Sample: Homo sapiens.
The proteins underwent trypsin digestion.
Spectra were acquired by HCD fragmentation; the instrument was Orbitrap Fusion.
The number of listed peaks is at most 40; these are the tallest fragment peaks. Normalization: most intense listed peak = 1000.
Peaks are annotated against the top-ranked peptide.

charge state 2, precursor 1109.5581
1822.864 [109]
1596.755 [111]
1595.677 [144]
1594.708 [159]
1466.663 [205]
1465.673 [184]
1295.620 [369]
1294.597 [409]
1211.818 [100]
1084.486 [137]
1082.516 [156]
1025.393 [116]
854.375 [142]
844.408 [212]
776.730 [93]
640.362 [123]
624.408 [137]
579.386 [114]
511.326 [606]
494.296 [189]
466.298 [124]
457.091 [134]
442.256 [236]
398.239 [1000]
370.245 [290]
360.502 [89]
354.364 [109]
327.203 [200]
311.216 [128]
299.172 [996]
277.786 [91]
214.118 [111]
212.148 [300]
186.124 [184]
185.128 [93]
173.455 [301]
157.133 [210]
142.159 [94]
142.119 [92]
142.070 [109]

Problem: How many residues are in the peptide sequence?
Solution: 20 residues in total.

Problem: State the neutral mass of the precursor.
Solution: Evaluating 2 × (m/z − 1.00728) gives 2217.102 Da.

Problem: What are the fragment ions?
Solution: 398.239 b4, 299.172 b3, 511.326 b5, 1294.597 y11, 212.148 y2, 370.245 a4, 442.256 y4, 844.408 y7, 157.133 a2, 327.203 int. INV, 494.296 b5-NH3, 1465.673 y13, 186.124 int. NV-CO, 1594.708 y14, 1082.516 y9, 624.408 b6, 311.216 y3, 214.118 int. NV, 185.128 b2

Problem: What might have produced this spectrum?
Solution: AINVLLEGNPDTHSWEMVGK[+8.0142] - very strong, 99%

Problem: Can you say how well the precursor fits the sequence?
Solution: m/z (calc) = 1109.5563; error = +1.7 ppm.

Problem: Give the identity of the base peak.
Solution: Ion: b4. m/z: 398.239. Corresponds to the first 4 residues (AINV), charge 1+.

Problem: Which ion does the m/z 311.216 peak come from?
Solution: m/z 311.216 is labelled y3, which refers to the last 3 residues (VGK), charge 1+.